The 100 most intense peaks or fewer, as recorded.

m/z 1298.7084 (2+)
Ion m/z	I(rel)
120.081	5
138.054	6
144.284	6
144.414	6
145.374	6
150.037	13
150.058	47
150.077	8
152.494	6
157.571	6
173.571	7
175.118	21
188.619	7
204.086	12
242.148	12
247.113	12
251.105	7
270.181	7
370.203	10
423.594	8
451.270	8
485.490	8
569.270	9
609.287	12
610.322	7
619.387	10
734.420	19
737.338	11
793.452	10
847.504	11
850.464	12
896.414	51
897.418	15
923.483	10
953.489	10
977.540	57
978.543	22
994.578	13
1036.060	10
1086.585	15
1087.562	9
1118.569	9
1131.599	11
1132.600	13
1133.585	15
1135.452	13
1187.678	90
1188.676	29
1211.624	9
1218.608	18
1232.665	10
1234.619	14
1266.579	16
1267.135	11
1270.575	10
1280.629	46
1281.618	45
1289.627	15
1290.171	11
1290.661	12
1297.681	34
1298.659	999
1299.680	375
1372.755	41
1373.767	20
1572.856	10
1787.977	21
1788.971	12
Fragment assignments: 175.118 y1 +R, 451.270 y3 +YL, 793.452 y6 +TQL, 977.540 y8 +PS, 1187.678 y10 +PL, 1372.755 y12 +GQ, 1572.856 y14 +SI, 1787.977 y16 +NT, 1036.060 y19²⁺ +PSV, 270.181 b3 +GVL, 923.483 b9, 734.420 y13-H2O²⁺, 978.543 y8 13C, 1188.676 y10 13C, 1373.767 y12 13C, 1788.971 y16 13C
Match: GVLQQPSVNTSIGQPLPSTQLYLR (90%)
Modifications: none; Molecular formula: C115H190N32O36; Error: +0.1 ppm; Intensity explained: 16%; Bonds covered: 11 of 23; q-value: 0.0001; Organism: Mus musculus; Observed mass: 2595.402 Da

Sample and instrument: Organism of origin: Mus musculus. Experimental condition: material: lacrimal gland; strain: NOR/LtJ (NOD-derived); health: Sjögren's disease model (dry eye); time: 38 weeks of age; extract: urea lysate, S-Trap tryptic digest. The protein sample was treated with trypsin for digestion. The measurements used Orbitrap Fusion ETD as the mass spectrometer and HCD for fragmentation.